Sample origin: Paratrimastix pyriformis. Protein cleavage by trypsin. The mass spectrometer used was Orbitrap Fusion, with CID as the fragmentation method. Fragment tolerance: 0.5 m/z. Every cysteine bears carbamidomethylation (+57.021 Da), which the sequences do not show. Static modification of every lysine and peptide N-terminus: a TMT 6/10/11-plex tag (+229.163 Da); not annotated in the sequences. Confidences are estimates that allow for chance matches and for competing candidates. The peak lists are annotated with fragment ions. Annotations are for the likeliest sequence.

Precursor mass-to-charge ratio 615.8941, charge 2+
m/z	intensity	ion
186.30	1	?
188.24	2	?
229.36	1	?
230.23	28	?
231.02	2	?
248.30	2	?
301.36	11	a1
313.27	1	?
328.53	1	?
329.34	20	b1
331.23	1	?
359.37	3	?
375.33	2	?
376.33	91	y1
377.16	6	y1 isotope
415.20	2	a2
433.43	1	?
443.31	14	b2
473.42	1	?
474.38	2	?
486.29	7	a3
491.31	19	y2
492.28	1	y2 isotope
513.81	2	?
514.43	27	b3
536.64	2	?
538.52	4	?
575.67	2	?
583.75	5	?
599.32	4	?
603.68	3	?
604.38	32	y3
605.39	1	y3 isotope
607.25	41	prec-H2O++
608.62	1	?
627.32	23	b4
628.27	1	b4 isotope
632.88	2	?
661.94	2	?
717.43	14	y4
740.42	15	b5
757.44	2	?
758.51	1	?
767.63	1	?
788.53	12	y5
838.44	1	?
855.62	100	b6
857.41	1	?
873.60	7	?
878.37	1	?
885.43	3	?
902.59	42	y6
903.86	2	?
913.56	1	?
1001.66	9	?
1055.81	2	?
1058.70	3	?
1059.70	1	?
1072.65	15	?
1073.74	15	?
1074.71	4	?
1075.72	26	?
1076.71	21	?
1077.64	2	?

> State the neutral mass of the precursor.
It is 1229.774 Da, since (m/z − 1.00728) × 2 gives that value.

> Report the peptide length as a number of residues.
It contains 7 residues.

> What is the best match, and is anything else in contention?
VNAIIDK
Conf.: near certain

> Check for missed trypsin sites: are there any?
None were missed.